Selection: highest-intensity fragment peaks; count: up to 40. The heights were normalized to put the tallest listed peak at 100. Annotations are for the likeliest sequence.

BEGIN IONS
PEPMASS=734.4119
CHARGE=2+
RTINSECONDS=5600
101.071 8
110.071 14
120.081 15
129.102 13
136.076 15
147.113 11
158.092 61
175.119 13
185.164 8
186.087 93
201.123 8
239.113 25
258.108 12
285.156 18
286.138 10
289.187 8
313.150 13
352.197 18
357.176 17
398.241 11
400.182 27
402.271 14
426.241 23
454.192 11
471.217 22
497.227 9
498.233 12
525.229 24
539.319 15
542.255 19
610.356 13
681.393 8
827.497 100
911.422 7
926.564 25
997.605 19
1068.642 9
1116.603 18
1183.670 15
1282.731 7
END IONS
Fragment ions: 147.113 y_1 +K, 289.187 y_3 +AA, 402.271 y_4 +I, 827.497 y_8, 926.564 y_9 +V, 997.605 y_10 +A, 1068.642 y_11 +A, 1183.670 y_12 +D, 1282.731 y_13 +V, 186.087 b_2 +[Carbamidomethyl]-GA, 285.156 b_3 +V, 400.182 b_4 +D, 471.217 b_5 +A, 542.255 b_6 +A, 129.102 y_1-H2O, 201.123 y_2-NH3, 158.092 a_2, 258.108 DAA internal, 286.138 AVD internal, 313.150 PTN internal, 357.176 AVDA internal, 539.319 PTNII internal, 610.356 PTNIIA internal
Possible sequences:
- [Carbamidomethyl]-GAVDAAVPTNIIAAK [moderate]
Observed mass: 1466.809 Da

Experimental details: organism=Mus musculus. Conditions of this sample: genotype: wild type. Proteins were digested with trypsin. Precursors were fragmented using HCD; instrument: Q Exactive Plus.